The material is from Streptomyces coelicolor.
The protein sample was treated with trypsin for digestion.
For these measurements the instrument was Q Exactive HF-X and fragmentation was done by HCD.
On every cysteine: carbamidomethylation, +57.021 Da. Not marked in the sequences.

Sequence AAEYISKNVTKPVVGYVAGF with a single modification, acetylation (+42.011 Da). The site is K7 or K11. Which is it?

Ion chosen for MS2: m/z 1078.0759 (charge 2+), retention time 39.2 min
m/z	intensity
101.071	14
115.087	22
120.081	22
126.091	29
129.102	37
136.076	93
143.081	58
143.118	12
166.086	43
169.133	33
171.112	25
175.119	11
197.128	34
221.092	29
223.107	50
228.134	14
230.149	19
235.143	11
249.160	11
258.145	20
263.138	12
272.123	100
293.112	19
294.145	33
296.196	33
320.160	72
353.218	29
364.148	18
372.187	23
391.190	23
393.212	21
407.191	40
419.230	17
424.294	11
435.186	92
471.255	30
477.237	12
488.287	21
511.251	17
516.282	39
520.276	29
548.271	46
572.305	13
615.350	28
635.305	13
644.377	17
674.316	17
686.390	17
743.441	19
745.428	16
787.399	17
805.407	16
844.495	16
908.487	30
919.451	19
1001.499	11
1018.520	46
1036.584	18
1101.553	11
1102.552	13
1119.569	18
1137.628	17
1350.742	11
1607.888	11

Answer: K7 (AAEYISK[Acetyl]NVTKPVVGYVAGF). With the modification on K7 there is a fit to b8 at 919.451, b9 at 1018.520 and b10 at 1119.569; with it on K11 there is not.

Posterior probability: 99%
Ions assigned:
* 166.09 = y1
* 223.11 = y2
* 294.15 = y3
* 393.21 = y4
* 908.49 = y9
* 1036.58 = y10
* 1137.63 = y11
* 1350.74 = y13
* 1607.89 = y15
* 143.08 = b2
* 272.12 = b3
* 435.19 = b4
* 548.27 = b5
* 635.31 = b6
* 805.41 = b7
* 919.45 = b8
* 1018.52 = b9
* 1119.57 = b10
* 787.40 = b7-18
* 1001.50 = b9-17
* 1101.55 = b10-18
* 115.09 = a2
* 407.19 = a4
* 520.28 = a5
* 169.13 = int. PV-28
* 171.11 = int. VA
* 197.13 = int. PV
* 221.09 = int. GY
* 228.13 = int. VAG
* 230.15 = int. TK
* 235.14 = int. YV-28
* 258.15 = int. SK[Acetyl]
* 263.14 = int. YV
* 293.11 = int. EY
* 296.20 = int. PVV
* 320.16 = int. VGY
* 353.22 = int. PVVG
* 364.15 = int. AEY
* 372.19 = int. SK[Acetyl]N
* 419.23 = int. VVGY
* 424.29 = int. KPVV
* 471.26 = int. SK[Acetyl]NV
* 477.24 = int. AEYI
* 516.28 = int. PVVGY
* 615.35 = int. PVVGYV
* 120.08 = Imm-F
* 126.09 = Imm-K(ac)-17
* 136.08 = Imm-Y
* 143.12 = Imm-K(ac)
* 1102.55 = b10-18 13C